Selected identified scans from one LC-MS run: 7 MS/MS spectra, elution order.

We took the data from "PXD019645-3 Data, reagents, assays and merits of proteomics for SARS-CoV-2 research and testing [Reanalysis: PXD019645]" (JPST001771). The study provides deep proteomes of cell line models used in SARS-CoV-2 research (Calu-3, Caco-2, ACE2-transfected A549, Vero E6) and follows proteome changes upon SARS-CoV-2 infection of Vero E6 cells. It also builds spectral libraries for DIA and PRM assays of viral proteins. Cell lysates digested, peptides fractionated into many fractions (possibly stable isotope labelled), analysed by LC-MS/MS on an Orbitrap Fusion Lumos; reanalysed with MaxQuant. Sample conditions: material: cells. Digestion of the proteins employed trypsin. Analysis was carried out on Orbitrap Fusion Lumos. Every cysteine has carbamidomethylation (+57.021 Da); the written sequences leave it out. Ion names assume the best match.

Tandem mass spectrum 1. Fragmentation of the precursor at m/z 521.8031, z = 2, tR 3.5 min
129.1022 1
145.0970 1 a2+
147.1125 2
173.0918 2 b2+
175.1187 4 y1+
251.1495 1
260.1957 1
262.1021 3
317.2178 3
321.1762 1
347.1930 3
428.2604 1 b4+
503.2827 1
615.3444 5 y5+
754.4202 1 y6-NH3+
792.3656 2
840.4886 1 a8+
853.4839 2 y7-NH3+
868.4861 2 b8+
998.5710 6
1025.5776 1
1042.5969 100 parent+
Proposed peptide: TAVRPITER [90%]

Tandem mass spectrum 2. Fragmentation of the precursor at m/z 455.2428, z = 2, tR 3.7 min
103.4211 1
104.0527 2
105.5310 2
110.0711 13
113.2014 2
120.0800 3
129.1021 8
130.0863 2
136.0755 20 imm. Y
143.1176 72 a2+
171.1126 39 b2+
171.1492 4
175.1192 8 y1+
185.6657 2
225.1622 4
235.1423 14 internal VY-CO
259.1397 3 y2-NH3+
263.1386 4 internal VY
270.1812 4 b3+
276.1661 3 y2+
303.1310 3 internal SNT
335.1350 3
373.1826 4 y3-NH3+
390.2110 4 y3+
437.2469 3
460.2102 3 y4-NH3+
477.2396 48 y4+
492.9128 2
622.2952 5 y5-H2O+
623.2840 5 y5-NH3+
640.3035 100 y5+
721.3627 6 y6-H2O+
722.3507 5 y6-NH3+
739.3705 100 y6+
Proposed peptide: AVVYSNTR [99%]

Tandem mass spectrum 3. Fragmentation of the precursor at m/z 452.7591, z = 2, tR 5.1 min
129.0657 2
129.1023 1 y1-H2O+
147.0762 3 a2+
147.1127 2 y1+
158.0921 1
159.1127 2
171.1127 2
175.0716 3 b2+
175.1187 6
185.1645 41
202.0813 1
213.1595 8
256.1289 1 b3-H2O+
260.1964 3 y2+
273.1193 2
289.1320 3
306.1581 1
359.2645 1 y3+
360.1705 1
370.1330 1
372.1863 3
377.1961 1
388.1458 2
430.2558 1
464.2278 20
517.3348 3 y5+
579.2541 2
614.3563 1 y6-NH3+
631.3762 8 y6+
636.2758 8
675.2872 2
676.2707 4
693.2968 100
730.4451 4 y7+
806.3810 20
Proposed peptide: SSVNSAVLK [90%]
Probably co-isolated: VLGGDSAMR (2+), giving 175.1187 y1+ | 213.1595 b2+ | 306.1581 y2+ | 377.1961 y3+ | 464.2278 y4+ | 579.2541 y5+ | 636.2758 y6+ | 693.2968 y7+ | 806.3810 y8+

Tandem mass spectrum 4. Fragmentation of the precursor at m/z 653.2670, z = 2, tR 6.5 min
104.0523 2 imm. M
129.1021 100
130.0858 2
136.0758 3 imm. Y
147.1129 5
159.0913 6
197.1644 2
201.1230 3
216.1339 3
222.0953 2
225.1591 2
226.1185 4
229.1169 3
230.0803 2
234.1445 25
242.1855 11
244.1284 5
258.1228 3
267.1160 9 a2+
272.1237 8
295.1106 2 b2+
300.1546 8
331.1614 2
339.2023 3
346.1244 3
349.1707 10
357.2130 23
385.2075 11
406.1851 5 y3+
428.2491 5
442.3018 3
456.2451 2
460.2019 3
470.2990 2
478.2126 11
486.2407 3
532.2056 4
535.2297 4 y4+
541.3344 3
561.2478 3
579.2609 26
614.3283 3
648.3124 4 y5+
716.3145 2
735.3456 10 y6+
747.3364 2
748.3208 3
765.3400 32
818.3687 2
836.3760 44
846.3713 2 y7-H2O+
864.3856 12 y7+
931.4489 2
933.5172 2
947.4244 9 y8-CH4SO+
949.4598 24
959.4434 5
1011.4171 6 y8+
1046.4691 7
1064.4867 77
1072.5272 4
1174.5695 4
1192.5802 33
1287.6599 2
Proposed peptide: MYM[+15.9949]ESLEACR [90%]

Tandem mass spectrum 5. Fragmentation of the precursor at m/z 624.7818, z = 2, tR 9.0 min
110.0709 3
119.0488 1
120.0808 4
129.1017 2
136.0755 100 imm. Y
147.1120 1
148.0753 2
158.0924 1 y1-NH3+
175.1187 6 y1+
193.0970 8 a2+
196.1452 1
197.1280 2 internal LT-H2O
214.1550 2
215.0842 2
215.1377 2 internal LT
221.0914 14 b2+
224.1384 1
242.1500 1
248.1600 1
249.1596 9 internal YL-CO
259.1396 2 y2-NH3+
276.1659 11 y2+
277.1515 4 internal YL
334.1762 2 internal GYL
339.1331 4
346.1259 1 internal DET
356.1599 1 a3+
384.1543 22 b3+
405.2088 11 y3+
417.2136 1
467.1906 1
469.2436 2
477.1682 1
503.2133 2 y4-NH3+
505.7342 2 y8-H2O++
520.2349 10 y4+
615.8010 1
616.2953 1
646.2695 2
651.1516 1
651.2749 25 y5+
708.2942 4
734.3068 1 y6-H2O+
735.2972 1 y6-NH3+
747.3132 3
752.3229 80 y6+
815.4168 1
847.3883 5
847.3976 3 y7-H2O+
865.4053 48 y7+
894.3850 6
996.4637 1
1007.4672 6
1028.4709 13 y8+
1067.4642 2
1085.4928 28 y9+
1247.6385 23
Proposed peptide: YGYLTMDETR [99%]

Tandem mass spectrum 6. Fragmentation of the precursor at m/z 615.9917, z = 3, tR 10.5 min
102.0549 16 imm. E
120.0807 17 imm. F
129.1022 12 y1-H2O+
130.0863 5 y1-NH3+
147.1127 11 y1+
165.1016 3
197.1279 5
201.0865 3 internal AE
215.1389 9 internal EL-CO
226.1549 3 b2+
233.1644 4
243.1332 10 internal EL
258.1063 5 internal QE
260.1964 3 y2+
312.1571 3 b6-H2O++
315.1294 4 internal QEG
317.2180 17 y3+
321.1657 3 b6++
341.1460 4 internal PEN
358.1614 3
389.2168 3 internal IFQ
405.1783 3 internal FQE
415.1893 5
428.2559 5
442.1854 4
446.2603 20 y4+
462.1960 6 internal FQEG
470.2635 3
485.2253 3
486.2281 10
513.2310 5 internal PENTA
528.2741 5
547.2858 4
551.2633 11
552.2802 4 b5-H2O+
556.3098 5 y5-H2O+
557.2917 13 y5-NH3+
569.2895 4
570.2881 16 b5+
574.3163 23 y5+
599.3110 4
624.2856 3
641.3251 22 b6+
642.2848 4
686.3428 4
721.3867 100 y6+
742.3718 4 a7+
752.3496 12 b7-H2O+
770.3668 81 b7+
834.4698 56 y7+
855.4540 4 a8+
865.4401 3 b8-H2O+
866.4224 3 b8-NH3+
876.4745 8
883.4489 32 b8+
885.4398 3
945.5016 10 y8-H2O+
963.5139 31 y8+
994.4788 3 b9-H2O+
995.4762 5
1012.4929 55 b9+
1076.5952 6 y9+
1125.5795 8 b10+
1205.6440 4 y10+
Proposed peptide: KPENTAELEIFQEGIK [99%]

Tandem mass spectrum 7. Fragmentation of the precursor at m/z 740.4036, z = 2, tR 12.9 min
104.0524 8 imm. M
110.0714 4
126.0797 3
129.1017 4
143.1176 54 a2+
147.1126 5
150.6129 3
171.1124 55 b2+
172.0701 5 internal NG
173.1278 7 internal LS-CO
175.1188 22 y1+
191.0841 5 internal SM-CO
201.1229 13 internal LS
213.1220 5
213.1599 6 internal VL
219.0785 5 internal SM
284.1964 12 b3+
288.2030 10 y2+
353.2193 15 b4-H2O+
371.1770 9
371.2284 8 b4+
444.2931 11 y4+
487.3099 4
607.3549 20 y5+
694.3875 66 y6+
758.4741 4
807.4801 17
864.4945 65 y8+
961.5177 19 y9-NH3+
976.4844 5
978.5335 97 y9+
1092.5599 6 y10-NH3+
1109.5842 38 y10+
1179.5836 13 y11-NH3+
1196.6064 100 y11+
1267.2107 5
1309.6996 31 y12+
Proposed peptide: AVLSMNGLSYGVIR [99%]